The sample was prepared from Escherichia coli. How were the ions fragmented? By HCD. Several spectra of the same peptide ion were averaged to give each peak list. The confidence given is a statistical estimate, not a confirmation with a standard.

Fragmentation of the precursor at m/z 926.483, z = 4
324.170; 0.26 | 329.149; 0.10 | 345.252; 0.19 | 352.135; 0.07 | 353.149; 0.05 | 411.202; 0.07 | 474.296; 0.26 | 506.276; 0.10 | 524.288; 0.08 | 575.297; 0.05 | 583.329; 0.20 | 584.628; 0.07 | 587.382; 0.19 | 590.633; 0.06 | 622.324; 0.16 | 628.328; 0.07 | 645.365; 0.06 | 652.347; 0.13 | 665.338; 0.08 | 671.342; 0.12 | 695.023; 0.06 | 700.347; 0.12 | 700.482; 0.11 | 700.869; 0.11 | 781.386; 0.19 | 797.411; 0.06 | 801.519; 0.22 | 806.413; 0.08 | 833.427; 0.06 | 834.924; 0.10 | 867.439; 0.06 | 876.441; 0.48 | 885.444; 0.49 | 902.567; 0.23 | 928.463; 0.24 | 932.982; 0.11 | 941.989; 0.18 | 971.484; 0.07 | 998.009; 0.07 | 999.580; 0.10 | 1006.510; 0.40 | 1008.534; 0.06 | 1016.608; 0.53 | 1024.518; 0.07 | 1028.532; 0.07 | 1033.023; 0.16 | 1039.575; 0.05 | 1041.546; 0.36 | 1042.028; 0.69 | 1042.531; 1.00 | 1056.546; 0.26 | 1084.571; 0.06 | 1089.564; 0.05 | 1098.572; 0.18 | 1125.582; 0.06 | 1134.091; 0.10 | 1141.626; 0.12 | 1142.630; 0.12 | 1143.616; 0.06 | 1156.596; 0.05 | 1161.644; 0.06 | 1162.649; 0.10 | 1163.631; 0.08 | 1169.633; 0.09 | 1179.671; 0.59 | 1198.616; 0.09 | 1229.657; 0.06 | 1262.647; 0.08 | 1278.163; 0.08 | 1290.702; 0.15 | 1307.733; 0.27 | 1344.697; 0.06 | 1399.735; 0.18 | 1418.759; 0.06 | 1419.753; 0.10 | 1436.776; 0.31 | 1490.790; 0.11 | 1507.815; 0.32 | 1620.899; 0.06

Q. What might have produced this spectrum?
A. SHVSLQEFLKTEPDGTLEAIAEQYNTTLLEVVK (secure)

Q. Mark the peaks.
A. 324.170 b3; 329.149 internal AEQ; 345.252 y3; 411.202 b4; 474.296 y4; 506.276 b5-H2O; 524.288 b5; 587.382 y5; 590.633 b16(3+); 628.328 b17(3+); 645.365 y11-H2O(2+); 652.347 b6; 671.342 b18(3+); 695.023 b19(3+); 781.386 b7; 797.411 b14-H2O(2+); 801.519 y7; 806.413 b14(2+); 834.924 b15(2+); 876.441 b16-H2O(2+); 885.444 b16(2+); 902.567 y8; 928.463 b8; 932.982 b17-H2O(2+); 941.989 b17(2+); 999.580 y9-NH3; 1006.510 b18(2+); 1016.608 y9; 1024.518 b9-NH3; 1033.023 b19-H2O(2+); 1041.546 b9; 1042.028 b19(2+); 1042.531 b19(2+) iso1; 1089.564 b20-H2O(2+); 1098.572 b20(2+); 1125.582 b21-NH3(2+); 1134.091 b21(2+); 1143.616 y21-H2O(2+); 1162.649 y10-NH3; 1169.633 b10; 1179.671 y10; 1198.616 b22(2+); 1262.647 b23(2+); 1290.702 y11-NH3; 1307.733 y11; 1399.735 b12; 1418.759 y12-H2O; 1419.753 y12-NH3; 1436.776 y12; 1490.790 y13-NH3; 1507.815 y13; 1620.899 y14

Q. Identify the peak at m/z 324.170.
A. The annotation at m/z 324.170 is b3, which stands for the first 3 residues (SHV), charge 1+.